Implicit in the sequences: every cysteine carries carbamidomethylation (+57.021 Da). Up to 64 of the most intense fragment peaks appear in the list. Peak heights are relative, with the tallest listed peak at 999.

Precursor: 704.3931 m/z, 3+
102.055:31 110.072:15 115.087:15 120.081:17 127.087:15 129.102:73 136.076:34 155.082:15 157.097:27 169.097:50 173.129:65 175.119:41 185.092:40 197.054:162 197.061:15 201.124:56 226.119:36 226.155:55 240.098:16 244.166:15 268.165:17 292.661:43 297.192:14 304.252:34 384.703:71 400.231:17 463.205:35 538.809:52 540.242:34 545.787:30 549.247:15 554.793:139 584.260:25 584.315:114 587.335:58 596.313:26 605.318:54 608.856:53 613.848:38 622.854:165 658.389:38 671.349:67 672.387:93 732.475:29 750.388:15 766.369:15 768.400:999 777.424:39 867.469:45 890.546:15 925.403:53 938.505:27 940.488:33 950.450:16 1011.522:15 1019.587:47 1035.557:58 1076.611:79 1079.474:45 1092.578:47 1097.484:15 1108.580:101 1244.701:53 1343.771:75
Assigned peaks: 102.055 is immonium E, 127.087 is int(GP-CO), 155.082 is int(GP), 157.097 is int(PS-CO), 169.097 is int(PA), 175.119 is y1, 185.092 is int(PS), 226.119 is int(PQ), 226.155 is b2, 268.165 is int(PAV), 292.661 is y5++, 384.703 is y7++, 400.231 is y3, 538.809 is b11++, 584.315 is y5, 587.335 is b12++, 613.848 is b13-H2O++, 622.854 is b13++, 671.349 is y6, 672.387 is b14++, 732.475 is b7, 750.388 is y7-H2O, 768.400 is y7, 867.469 is y8, 890.546 is b9, 938.505 is y9, 1019.587 is b10, 1035.557 is y10, 1076.611 is b11, 1092.578 is y11, 1244.701 is b13, 1343.771 is b14
Call: KPKPPLASAEGPAVPSPSPQR, probability 99%
Molecular formula: C94H155N27O28
Monoisotopic mass: 2110.1535 Da
Bond coverage: 12 of 20
Protein: F-box/LRR-repeat protein 19 (FBXL19, Q6PCT2)
Precursor neutral mass: 2110.157 Da
Order not shown by the fragments: K1-P2, K3-A7, S8-A9, P17-S18, P19-Q20

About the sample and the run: Source species: Homo sapiens. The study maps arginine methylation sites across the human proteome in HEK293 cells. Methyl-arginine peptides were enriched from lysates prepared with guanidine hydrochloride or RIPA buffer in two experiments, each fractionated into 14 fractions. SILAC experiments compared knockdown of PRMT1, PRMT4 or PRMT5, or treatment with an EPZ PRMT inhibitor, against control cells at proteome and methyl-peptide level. The sample: strain: HEK293; material: cells; fraction: 06. Fragmented using HCD.